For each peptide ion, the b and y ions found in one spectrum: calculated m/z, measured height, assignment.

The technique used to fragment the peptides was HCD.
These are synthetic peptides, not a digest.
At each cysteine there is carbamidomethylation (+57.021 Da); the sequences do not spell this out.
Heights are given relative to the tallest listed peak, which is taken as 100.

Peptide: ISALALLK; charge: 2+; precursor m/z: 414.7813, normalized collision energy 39
147.113 51 y1
201.123 21 b2
260.197 74 y2
272.160 100 b3
373.281 32 y3
385.245 5 b4
444.318 24 y4
456.282 27 b5
557.402 11 y5
569.366 1 b6
628.439 11 y6
715.471 17 y7

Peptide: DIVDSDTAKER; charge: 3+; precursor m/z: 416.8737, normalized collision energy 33
175.119 100 y1
229.118 21 b2
302.674 8 y5++
304.162 15 y2
360.188 11 y6++
403.704 62 y7++
432.257 32 y3
461.217 69 y8++
503.294 46 y4
510.751 24 y9++
604.341 79 y5
719.368 35 y6
806.400 75 y7
921.427 72 y8

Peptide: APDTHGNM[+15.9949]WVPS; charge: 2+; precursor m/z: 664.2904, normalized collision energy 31
169.097 1 b2
203.103 100 y2
302.171 1 y3
420.669 5 b8++
513.709 12 b9++
522.231 4 b5
563.243 2 b10++
579.252 2 b6
693.295 3 b7
749.329 1 y6
840.331 10 b8
1026.410 17 b9
1044.457 1 y9
1125.478 30 b10

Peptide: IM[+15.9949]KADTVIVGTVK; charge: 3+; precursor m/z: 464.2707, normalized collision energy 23
147.113 5 y1
246.181 2 y2
252.163 11 y5++
261.127 2 b2
288.147 8 b5++
308.705 30 y6++
338.670 9 b6++
358.239 4 y7++
388.205 39 b7++
404.250 53 y4
408.763 1 y8++
444.747 25 b8++
460.259 1 b4
494.281 6 b9++
503.319 94 y5
522.792 1 b10++
565.843 7 y11++
573.315 1 b11++
575.286 8 b5
616.403 100 y6
639.360 22 y12++
676.333 13 b6
715.471 6 y7
775.402 34 b7
816.519 2 y8
888.486 8 b8
1002.583 1 y10

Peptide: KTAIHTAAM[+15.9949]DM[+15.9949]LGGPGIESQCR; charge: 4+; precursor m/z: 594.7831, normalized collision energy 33
175.119 100 y1
230.150 3 b2
275.624 4 y4++
276.169 5 b5++
335.150 13 y2
401.855 15 b11+++
463.208 11 y3
471.247 8 b9++
473.724 36 y8++
502.235 4 y9++
528.761 56 b10++
550.240 65 y4
587.288 6 y11++
602.278 41 b11++
679.283 75 y5
687.331 16 b13++
715.842 29 b14++
723.415 6 b7
764.368 7 b15++
792.367 15 y6
849.388 26 y7
946.441 15 y8

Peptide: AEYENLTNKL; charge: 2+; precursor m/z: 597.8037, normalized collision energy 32
132.102 7 y1
201.087 100 b2
260.197 33 y2
364.150 17 b3
374.240 33 y3
475.287 55 y4
493.193 6 b4
497.764 4 y8++
588.372 21 y5
607.236 3 b5
702.414 59 y6
720.320 7 b6
821.368 1 b7
831.457 48 y7
994.520 70 y8
1123.563 3 y9

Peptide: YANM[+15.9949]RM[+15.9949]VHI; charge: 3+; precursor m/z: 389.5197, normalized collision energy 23
132.102 4 y1
235.108 7 b2
269.161 4 y2
336.187 1 y5++
349.151 1 b3
400.165 1 b6++
409.704 3 y6++
449.699 1 b7++
466.726 49 y7++
502.244 100 y8++
518.229 5 b8++
898.391 2 b7

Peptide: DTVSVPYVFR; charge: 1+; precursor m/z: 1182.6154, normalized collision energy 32
175.119 31 y1
217.082 8 b2
316.150 7 b3
403.182 14 b4
681.372 27 y5
780.440 6 y6
867.472 4 y7
1067.588 100 y9

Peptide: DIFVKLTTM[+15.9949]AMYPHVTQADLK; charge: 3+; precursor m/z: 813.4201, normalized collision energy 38
147.113 52 y1
229.118 100 b2
260.197 57 y2
375.224 11 y3
376.187 68 b3
456.251 5 y8++
475.255 10 b4
504.777 3 y9++
574.320 4 y5
634.325 4 b11++
675.367 31 y6
716.434 10 b6
774.436 18 y7
911.495 14 y8
1008.547 38 y9
1171.611 5 y10

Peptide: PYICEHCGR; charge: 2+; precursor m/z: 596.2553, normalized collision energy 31
175.119 4 y1
232.140 3 y2
261.123 91 b2
374.207 14 b3
392.171 17 y3
409.655 14 y6++
466.197 38 y7++
529.230 29 y4
534.238 4 b4
547.729 36 y8++
658.273 28 y5
663.281 3 b5
818.303 100 y6
931.387 89 y7
1094.451 27 y8

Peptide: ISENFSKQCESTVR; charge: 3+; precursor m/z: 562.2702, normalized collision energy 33
175.119 26 y1
201.123 25 b2
462.267 23 y4
504.251 17 y8++
547.767 28 y9++
591.310 17 y5
621.301 21 y10++
678.322 38 y11++
706.312 7 b12++
742.844 27 y12++
751.340 34 y6
786.360 100 y13++
879.399 44 y7
1007.494 18 y8
1094.526 18 y9
1241.594 5 y10

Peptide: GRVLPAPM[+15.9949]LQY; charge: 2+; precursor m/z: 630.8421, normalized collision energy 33
182.081 7 y1
214.130 3 b2
262.171 1 b5++
297.690 2 b6++
310.140 7 y2
313.198 4 b3
346.216 31 b7++
419.734 27 b8++
423.224 3 y3
426.282 35 b4
476.276 4 b9++
523.335 4 b5
540.305 2 b10++
594.372 100 b6
667.312 12 y5
691.425 2 b7
738.349 1 y6
835.402 4 y7
838.460 47 b8
951.544 17 b9
1079.603 4 b10

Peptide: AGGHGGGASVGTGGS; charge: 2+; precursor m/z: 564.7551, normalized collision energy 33
106.050 52 y1
163.071 39 y2
220.093 30 y3
321.140 33 y4
323.146 41 b4
378.162 41 y5
380.168 25 b5
404.688 29 b11++
494.211 28 b7
565.248 74 b8
652.280 85 b9
751.348 91 b10
808.370 100 b11
909.417 60 b12